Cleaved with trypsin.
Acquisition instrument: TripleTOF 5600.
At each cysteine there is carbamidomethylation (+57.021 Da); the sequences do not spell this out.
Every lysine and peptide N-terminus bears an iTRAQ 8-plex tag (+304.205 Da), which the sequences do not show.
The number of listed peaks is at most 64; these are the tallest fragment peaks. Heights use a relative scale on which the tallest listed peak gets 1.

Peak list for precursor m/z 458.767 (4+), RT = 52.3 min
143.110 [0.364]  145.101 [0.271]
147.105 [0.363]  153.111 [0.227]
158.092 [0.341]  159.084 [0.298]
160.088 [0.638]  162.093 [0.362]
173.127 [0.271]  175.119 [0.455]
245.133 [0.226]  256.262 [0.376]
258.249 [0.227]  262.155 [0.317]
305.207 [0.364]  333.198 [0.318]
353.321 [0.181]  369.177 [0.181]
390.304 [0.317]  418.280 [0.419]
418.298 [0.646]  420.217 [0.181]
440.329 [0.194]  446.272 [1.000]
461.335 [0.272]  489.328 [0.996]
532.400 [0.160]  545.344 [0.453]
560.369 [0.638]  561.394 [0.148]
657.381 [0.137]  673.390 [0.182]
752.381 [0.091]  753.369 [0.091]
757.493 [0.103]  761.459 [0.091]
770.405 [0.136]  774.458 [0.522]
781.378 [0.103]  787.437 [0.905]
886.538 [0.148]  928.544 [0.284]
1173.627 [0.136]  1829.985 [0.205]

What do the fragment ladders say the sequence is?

The 4+ precursor at m/z 458.767 corresponds to a neutral mass of 1831.039 Da.

y series from the C-terminal end, starting value H2O + H+ (19.018):
y1 175.119: +156.101 = R
y2 262.155: +87.036 = S
y4 446.272: +184.117 = perhaps A + L/I (order unknown)
y5 545.344: +99.072 = V
y6 673.390: +128.046 = Q
y7 787.437: +114.047 = N
y ion 1173.627: +386.190 = a stretch that the mass alone does not identify
From: last y ion; to: whole peptide (MH+); difference: 658.42 = a stretch that the mass alone does not identify

b ions: N-terminus first, starting mass one proton (1.007):
b1 418.298: +417.291 = L/I with the terminal +304.21
b2 489.328: +71.030 = A
b3 560.369: +71.041 = A
b5 774.458: +214.089 = perhaps D + V (order unknown)

b 560.369 plus y 1173.627 differs from the neutral mass plus two protons by 99.06 = V
b 774.458 plus y 1173.627 differs from the neutral mass plus two protons by 115.03 = D
b 774.458 plus y 787.437 differs from the neutral mass plus two protons by 271.16 = a stretch that the mass alone does not identify

Reading, N- to C-terminus: LAAVD[gap 271.16]NQV[gap 184.117]SR (unresolved stretches are given as masses). Mass does not tell L from I, so L stands for either.

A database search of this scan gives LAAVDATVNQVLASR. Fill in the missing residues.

ATV accounts for the 271.16 gap (calc. 271.153).
LA accounts for the 184.117 gap (calc. 184.121).
The peptide's calculated mass is 1831.047 Da.

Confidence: confident, 99%
Explained peaks:
158.09  y1-NH3+
175.12  y1+
262.16  y2+
390.30  a1+
418.30  b1+
446.27  y4+
461.34  a2+
489.33  b2+
545.34  y5+
560.37  b3+
673.39  y6+
770.41  y7-NH3+
774.46  b5+
787.44  y7+
928.54  b7-H2O+
1173.63  y11+